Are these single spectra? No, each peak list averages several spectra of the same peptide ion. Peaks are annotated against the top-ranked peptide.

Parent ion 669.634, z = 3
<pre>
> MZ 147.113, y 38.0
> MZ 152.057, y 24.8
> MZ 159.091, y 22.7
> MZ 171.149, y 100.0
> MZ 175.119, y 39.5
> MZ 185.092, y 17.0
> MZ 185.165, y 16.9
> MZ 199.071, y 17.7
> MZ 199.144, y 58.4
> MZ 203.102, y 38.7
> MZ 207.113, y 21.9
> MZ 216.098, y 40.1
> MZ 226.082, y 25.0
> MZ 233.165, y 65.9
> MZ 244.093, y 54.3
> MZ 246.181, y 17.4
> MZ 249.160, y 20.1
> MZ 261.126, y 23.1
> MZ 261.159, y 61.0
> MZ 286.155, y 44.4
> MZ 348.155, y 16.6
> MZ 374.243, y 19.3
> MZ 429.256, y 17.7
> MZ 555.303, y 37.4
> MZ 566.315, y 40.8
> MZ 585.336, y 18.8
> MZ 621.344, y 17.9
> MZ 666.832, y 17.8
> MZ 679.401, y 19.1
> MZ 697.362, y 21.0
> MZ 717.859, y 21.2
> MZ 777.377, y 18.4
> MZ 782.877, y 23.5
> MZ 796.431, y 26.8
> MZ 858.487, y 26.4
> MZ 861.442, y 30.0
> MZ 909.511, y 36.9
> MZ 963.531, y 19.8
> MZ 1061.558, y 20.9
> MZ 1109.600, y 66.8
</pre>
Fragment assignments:
159.091 → imm. W
175.119 → y1
216.098 → a2
226.082 → b2-H2O
244.093 → b2
429.256 → y4-H3PO4
555.303 → y9-H3PO4^2+
566.315 → y5-H3PO4
679.401 → y6-H3PO4
777.377 → y6
1109.600 → y9-H3PO4
Peptide: NEANNQEPFWLHS(ph)GKR (90%)
Molecular formula: C84H124N27O29P; Matched intensity: 30%; Taxon: Escherichia coli

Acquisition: Sample origin: Escherichia coli. Note that fragmentation was by HCD.